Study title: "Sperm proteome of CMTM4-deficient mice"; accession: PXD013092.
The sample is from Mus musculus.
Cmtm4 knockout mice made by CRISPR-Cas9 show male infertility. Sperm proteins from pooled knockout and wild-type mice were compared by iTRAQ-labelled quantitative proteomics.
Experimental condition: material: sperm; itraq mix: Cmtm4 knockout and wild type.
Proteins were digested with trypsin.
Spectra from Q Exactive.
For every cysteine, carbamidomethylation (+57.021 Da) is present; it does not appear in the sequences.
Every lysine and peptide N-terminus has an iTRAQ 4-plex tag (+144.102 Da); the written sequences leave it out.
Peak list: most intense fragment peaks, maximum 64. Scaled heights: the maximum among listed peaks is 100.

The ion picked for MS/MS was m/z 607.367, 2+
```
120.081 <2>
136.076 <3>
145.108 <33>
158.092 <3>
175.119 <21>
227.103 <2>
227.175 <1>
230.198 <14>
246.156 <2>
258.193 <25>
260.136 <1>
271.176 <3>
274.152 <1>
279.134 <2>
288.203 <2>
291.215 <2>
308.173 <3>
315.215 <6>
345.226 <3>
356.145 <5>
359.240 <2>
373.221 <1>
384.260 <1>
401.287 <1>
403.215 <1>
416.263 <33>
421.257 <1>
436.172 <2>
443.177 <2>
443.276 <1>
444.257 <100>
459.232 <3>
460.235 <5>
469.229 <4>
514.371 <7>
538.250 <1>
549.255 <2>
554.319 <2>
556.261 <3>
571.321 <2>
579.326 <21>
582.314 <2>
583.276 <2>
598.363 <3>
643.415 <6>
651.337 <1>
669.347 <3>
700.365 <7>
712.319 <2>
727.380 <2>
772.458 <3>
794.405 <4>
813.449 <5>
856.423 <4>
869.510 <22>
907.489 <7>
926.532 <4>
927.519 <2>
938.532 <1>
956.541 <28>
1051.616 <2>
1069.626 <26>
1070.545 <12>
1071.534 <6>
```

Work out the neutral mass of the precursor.
Mass (neutral) 1212.719 Da, computed as (m/z − 1.00728) × 2.

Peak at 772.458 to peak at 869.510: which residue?
The gap equals 97.052 and corresponds to proline (P), which has a residue mass of 97.053.

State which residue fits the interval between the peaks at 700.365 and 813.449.
Gap: 113.084 | Match: leucine or isoleucine (L/I) | Residue mass: 113.084

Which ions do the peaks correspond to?
y1 +R: 175.119
y2 +L: 288.203
y3 +L: 401.287
y4 +L: 514.371
y5 +E: 643.415
y6 +E: 772.458
y7 +P: 869.510
y8 +S: 956.541
b1 +L: 258.193
b2 +S: 345.226
b4 +PE: 571.321
b5 +E: 700.365
b6 +L: 813.449
b7 +L: 926.532
y1-NH3: 158.092
y2-NH3: 271.176
y3-NH3: 384.260
y8-H2O: 938.532
a1: 230.198
precursor-H2O(2+): 598.363
PEE internal: 356.145
SPEE internal: 443.177
PEEL internal: 469.229
PEELL internal: 582.314
cleaved tag: 145.108

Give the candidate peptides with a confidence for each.
LSPEELLLR
How sure: very high, 99%
Could also be: none found

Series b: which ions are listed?
b1, b2, b4, b5, b6 and b7.

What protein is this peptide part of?
Plastin-1 (Pls1, Q3V0K9), residues 266 to 274; number of other genes with the same peptide: 2.